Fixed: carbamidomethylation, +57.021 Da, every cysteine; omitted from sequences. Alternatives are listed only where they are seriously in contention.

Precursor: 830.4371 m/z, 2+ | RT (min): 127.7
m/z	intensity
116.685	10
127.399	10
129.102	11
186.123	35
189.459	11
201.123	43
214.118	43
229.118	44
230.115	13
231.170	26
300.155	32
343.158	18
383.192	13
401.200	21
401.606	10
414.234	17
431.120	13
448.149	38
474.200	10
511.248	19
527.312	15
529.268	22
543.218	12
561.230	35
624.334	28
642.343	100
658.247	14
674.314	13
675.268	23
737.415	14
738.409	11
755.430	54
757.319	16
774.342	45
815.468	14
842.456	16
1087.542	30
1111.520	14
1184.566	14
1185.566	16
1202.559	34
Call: DIATQLISNMDINVI, probability 99%
Molecular formula: C71H122N18O25S; Intensity explained: 72%; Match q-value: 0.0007; Termini: one end was not made by the enzyme; Order not fixed by the main ion series: D1-I2, N9-M10, I12-N13, V14-I15
Ions assigned: 642.343 [b6] | 755.430 [b7] | 229.118 [b2] | 214.118 [NV internal] | 201.123 [a2] | 448.149 [SNMD internal] | 186.123 [NV-CO internal] | 1202.559 [b11] | 300.155 [b3] | 1087.542 [b10] | 624.334 [b6-H2O] | 231.170 [y2] | 529.268 [b5] | 401.200 [b4] | 511.248 [b5-H2O] | 343.158 [DIN internal] | 414.234 [IATQ internal] | 842.456 [b8] | 1185.566 [b11-H2O iso1] | 1184.566 [b11-H2O] | 737.415 [b7-H2O] | 383.192 [b4-H2O] | 738.409 [b7-NH3] | 474.200 [NMDI internal]

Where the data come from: Digestion of the proteins employed trypsin. Acquisition details: instrument Q Exactive HF, fragmentation HCD.